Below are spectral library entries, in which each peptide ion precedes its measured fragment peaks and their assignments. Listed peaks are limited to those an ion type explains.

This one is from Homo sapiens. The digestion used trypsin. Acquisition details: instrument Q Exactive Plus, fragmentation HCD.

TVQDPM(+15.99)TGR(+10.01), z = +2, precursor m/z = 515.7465
173.129 = 100 a2+
183.112 = 1 b2-H2O+
185.127 = 1 y1+
201.123 = 21 b2+
216.097 = 2 int QD-CO
228.135 = 2 int VQ
242.150 = 3 y2+
244.093 = 10 int QD
262.148 = 2 y5-CH4SO++
285.140 = 2 y5-H2O++
294.146 = 19 y5++
329.183 = 2 b3+
406.684 = 13 y7-H2O++
415.691 = 2 y7++
490.230 = 2 y4+
523.287 = 35 y5-CH4SO+
587.285 = 49 y5+
638.315 = 7 y6-CH4SO+
702.312 = 13 y6+
766.372 = 21 y7-CH4SO+
812.360 = 3 y7-H2O+
813.350 = 6 y7-NH3+
830.371 = 26 y7+
Estimated confidence: 99%

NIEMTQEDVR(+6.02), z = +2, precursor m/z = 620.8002
181.139 = 10 y1+
200.140 = 100 a2+
211.109 = 4 b2-NH3+
215.138 = 5 int IE-CO
225.123 = 2 int IE-H2O
228.134 = 30 b2+
230.115 = 2 int TQ
233.096 = 3 int MT
243.134 = 4 int IE
261.090 = 2 int EM
280.208 = 40 y2+
340.153 = 4 b3-NH3+
357.178 = 13 b3+
395.237 = 5 y3+
524.275 = 5 y4+
554.770 = 2 y9-H2O++
652.336 = 9 y5+
753.383 = 26 y6+
884.425 = 37 y7+
995.456 = 13 y8-H2O+
1013.466 = 78 y8+
Estimated confidence: 99%

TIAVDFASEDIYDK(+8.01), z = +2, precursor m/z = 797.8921
155.127 = 5 y1+
171.114 = 6 int AV
187.144 = 100 a2+
215.139 = 47 b2+
270.154 = 7 y2+
286.140 = 5 int AVD
286.176 = 36 b3+
433.212 = 30 y3+
546.303 = 8 y4+
661.330 = 7 y5+
877.402 = 15 y7+
948.435 = 16 y8+
1095.511 = 13 y9+
1210.541 = 21 y10+
1309.600 = 10 y11+
1380.652 = 21 y12+
Estimated confidence: 99%

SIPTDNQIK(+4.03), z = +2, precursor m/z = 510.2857
133.128 = 5 y1-H2O+
134.111 = 4 y1-NH3+
151.138 = 9 y1+
171.113 = 12 int PT-CO
173.129 = 100 a2+
199.108 = 6 int PT
201.123 = 13 b2+
230.078 = 3 int DN
243.109 = 4 int NQ
264.223 = 3 y2+
314.135 = 4 int PTD
358.135 = 3 int DNQ
401.718 = 2 y7-NH3++
410.230 = 70 y7++
428.178 = 3 int PTDN
459.186 = 4 int TDNQ
506.324 = 9 y4+
556.237 = 17 int PTDNQ
621.351 = 19 y5+
704.386 = 3 y6-H2O+
722.398 = 43 y6+
802.427 = 4 y7-NH3+
819.451 = 44 y7+
Estimated confidence: 99%

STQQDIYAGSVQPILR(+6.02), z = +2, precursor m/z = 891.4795
161.092 = 3 a2+
164.112 = 3 y1-NH3+
171.077 = 8 b2-H2O+
181.139 = 20 y1+
189.087 = 5 b2+
230.113 = 4 int TQ
244.093 = 6 int QD
257.124 = 11 int QQ
294.223 = 6 y2+
299.137 = 11 b3-H2O+
317.144 = 5 b3+
357.176 = 6 int QDI
358.171 = 5 int TQQ
372.151 = 11 int QQD
445.203 = 4 b4+
473.199 = 3 int TQQD
487.333 = 4 y4-NH3+
504.361 = 35 y4+
542.220 = 6 b5-H2O+
543.212 = 6 b5-NH3+
560.232 = 20 b5+
632.417 = 14 y5+
655.304 = 4 b6-H2O+
673.316 = 7 b6+
731.501 = 6 y6+
788.427 = 4 y14-H2O++
818.525 = 10 y7+
875.542 = 63 y8+
946.581 = 58 y9+
1109.642 = 100 y10+
1222.733 = 23 y11+
1337.756 = 24 y12+
1448.799 = 4 y13-NH3+
1465.825 = 12 y13+
Estimated confidence: 99%